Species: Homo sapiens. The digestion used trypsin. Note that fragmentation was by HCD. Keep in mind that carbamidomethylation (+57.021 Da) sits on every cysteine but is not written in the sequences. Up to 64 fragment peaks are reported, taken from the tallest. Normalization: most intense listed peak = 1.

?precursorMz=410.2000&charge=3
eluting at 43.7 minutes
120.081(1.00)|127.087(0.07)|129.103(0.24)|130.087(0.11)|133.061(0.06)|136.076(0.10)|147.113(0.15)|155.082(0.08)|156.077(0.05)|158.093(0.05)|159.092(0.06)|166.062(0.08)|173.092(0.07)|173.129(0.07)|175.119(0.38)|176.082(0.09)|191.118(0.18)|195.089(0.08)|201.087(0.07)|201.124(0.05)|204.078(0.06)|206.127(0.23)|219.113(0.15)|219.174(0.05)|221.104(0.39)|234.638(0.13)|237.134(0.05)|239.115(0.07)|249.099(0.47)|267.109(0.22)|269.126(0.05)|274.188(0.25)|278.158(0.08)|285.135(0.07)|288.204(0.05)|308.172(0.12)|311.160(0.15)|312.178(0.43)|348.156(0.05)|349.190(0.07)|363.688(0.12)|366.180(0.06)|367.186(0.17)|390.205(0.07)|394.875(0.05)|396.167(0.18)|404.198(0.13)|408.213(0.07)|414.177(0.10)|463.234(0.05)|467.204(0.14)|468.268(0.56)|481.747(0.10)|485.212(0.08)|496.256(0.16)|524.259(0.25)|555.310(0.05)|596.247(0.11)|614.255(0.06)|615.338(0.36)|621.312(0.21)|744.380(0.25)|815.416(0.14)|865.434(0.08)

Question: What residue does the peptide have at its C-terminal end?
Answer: Arginine, R.

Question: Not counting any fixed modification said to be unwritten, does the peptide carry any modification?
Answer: Modified: yes (deamidation on Q5).

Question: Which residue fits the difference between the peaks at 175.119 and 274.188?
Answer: That is a gap of 99.069, so it matches valine (V) (residue mass 99.068).

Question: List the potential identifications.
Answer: EHFAQ(deam)FGHVR
Probability: 0.99

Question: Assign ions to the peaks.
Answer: 120.08 (imm F), 468.27 (y4+), 249.10 (b2-H2O+), 175.12 (y1+), 615.34 (y5+), 744.38 (y6+), 274.19 (y2+), 206.13 (y3++), 267.11 (b2+), 396.17 (b3-H2O+), 191.12 (internal FA-CO), 367.19 (y9+++), 219.11 (internal FA), 815.42 (y7+), 467.20 (b4-H2O+), 404.20 (precursor-H2O+++), 234.64 (y4++), 308.17 (y5++), 596.25 (b5-H2O+), 414.18 (b3+), 481.75 (y8++), 485.21 (b4+), 195.09 (internal GH), 239.12 (a2+), 173.09 (internal AQ(deam)-CO), 201.09 (internal AQ(deam)), 285.14 (internal HF), 408.21 (y7++), 614.26 (b5+), 348.16 (internal FAQ(deam)), 158.09 (y1-NH3+), 237.13 (internal HV)